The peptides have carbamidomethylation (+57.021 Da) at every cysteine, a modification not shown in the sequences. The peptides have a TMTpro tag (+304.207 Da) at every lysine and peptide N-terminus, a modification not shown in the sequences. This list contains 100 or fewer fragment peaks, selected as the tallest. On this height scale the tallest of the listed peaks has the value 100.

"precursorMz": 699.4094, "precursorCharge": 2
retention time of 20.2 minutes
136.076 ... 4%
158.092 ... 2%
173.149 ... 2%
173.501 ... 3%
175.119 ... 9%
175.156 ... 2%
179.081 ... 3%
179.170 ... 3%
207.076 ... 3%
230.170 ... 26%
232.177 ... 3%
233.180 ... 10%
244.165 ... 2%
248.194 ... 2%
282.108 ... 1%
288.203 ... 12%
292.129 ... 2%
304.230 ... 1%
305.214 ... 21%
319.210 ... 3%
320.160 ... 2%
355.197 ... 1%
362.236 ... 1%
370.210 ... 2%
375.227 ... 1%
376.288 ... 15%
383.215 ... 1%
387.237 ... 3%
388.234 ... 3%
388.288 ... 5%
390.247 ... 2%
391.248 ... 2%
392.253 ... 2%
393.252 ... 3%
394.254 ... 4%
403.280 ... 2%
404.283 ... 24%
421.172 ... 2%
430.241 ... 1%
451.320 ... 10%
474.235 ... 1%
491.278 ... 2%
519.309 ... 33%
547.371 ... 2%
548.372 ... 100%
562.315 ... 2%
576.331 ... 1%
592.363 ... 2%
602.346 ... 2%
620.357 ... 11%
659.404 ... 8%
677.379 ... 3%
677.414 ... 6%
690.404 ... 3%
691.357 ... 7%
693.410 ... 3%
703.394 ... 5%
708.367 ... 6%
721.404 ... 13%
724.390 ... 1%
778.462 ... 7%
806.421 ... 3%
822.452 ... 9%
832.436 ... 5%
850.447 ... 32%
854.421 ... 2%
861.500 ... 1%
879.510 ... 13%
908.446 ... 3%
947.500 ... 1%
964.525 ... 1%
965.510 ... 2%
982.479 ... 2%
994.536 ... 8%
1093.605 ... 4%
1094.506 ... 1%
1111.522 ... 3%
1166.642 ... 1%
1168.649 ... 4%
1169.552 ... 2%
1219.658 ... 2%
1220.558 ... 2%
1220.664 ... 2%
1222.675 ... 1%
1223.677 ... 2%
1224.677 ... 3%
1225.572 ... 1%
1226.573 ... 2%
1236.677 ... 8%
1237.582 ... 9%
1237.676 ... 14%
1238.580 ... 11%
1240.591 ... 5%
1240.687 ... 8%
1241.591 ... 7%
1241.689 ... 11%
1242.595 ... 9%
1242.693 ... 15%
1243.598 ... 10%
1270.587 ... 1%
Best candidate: VDTTEPK (very strong)
Theoretical neutral mass: 1396.8059 Da | Intensity explained: 52% | Backbone bonds with an ion: 6 of 6 | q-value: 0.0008 | Taxon: Rattus norvegicus | Neutral mass: 1396.804 Da
Fragment annotation: intact tag (305.214), a1 (376.288), b1 (404.283), y1 (451.320), b2 (519.309), y2 (548.372), a3 (592.363), b3-H2O (602.346), b3 (620.357), y3-H2O (659.404), y3 (677.414), p-H2O²⁺ (690.404), a4 (693.410), b4-H2O (703.394), b4 (721.404), y4 (778.462), a5 (822.452), b5-H2O (832.436), b5 (850.447), y5-H2O (861.500), y5 (879.510), b6 (947.500), y6 (994.536)
Likely interfering peptide: GEAEYQEIR/2 at m/z 699.86, with y1 (175.119), y2 (288.203), b2 (491.278), b3 (562.315), b4 (691.357), y5 (708.367), b5 (854.421), y7 (908.446), b6 (982.479), b7 (1111.522)

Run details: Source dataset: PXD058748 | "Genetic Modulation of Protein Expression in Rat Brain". organism=Rattus norvegicus. Conditions of this sample: material: whole brain. Protease: trypsin. Measured on Orbitrap Fusion (HCD).